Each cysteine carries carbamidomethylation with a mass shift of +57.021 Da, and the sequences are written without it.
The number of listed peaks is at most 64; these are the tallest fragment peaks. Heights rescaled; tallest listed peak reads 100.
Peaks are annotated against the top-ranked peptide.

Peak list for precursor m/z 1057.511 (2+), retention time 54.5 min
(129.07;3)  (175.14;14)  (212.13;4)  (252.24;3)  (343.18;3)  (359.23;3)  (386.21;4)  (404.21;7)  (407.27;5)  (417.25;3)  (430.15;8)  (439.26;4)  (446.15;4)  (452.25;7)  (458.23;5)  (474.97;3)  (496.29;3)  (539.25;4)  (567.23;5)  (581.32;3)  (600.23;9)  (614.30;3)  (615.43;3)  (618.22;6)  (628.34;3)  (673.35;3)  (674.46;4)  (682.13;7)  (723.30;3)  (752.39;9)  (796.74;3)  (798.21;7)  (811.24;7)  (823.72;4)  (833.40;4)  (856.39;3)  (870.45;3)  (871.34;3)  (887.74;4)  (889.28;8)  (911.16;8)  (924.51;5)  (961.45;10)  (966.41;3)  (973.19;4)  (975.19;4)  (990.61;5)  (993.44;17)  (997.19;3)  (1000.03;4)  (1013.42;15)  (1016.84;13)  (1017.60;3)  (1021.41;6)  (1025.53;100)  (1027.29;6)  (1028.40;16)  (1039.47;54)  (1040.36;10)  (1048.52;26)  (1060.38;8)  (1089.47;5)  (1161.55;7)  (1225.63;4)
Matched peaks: 175.14 is y1 +R | 581.32 is y5 | 811.24 is y7 +ET | 924.51 is y8 +L | 1025.53 is y9 +T | 1225.63 is y11 +TV | 993.44 is y17++ | 404.21 is b3 +KFQ | 567.23 is b4 +Y | 752.39 is b6 +GQ | 889.28 is b7 +H | 990.61 is b8 +T | 1089.47 is b9 +V | 359.23 is y3-H2O | 911.16 is y16-H2O++ | 386.21 is b3-H2O | 961.45 is b17-H2O++ | 539.25 is a4 | 1048.52 is prec-H2O++
Peptide call: KFQYGQHTVTLETGM[Oxidation]MAR
ID confidence: 75%
Competing matches: KFQYGQHTVTLETGMM[Oxidation]AR 25%
Positional isomers that this scan does not fully resolve.
Precursor neutral mass: 2113.007 Da

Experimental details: Digest: trypsin. The data come from Orbitrap Fusion Lumos. MS2 resolution: low (0.5 m/z tolerance).